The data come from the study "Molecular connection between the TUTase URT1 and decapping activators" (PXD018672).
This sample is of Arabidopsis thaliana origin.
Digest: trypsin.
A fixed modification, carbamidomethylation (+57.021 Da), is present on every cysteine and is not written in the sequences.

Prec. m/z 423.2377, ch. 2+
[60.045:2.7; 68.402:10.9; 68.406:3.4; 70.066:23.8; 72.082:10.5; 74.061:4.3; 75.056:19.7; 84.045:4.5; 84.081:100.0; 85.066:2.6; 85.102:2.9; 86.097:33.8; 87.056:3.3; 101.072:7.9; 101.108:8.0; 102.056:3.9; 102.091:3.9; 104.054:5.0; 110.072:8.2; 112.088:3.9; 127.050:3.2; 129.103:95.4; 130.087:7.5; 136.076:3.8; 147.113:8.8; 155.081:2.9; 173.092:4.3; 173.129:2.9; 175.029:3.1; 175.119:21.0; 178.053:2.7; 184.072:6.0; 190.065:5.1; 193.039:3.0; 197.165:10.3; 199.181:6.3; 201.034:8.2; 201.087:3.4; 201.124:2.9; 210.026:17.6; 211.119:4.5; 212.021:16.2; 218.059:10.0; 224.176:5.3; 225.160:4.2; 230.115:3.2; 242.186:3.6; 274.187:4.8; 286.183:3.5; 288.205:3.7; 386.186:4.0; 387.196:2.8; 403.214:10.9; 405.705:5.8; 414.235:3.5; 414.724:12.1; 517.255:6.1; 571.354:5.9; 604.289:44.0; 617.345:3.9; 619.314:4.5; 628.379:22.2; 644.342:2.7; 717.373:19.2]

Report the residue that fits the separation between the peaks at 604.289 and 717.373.
Gap 113.084: leucine or isoleucine (L/I), residue mass 113.084.

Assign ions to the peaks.
m/z 175.119: y1
m/z 403.214: y3
m/z 517.255: y4
m/z 604.289: y5
m/z 717.373: y6
m/z 242.186: b2
m/z 386.186: y3-NH3
m/z 224.176: b2-H2O
m/z 225.160: b2-NH3
m/z 101.108: a1
m/z 414.235: precursor-H2O^2
m/z 414.724: precursor-NH3^2
m/z 60.045: Imm-S
m/z 70.066: Imm-P
m/z 84.081: Imm-K-NH3
m/z 86.097: Imm-L/I
m/z 87.056: Imm-N
m/z 104.054: Imm-M
m/z 112.088: Imm-R-NH3

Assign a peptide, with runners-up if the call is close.
1. KLSNPMR - 99%